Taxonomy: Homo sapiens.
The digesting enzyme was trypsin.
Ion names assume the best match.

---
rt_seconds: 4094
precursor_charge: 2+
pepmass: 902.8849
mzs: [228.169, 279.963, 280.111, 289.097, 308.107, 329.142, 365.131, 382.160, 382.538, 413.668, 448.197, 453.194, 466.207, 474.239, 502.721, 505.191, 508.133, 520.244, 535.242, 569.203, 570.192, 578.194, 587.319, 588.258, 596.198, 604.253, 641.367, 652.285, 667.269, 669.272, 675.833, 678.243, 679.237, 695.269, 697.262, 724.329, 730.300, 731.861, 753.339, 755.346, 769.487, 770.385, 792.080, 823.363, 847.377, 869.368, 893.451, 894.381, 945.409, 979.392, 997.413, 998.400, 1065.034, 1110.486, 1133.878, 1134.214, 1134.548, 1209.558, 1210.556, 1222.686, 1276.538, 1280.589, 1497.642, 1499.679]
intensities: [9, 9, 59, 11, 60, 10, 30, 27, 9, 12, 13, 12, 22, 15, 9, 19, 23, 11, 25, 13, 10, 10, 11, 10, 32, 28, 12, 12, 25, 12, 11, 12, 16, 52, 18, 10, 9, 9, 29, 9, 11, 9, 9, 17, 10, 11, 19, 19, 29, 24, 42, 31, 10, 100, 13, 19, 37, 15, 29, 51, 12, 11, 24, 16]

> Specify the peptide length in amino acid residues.
Length: 14 residues.

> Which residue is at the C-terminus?
The residue is phenylalanine (F).

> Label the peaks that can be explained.
280.111 = a2; 289.097 = int GC(+57.02)A; 308.107 = b2; 365.131 = b3; 448.197 = y3-H2O; 466.207 = y3; 578.194 = b5-H2O; 588.258 = int TWHY; 596.198 = b5; 652.285 = y4; 667.269 = a6; 695.269 = b6; 753.339 = y5; 894.381 = p-NH3++; 979.392 = y7-H2O; 997.413 = y7; 1110.486 = y8; 1209.558 = y9; 1280.589 = y10; 1497.642 = y12

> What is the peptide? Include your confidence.
#1 C(+57.02)FGC(+57.02)AVIEDTWHYF (prob. 0.99)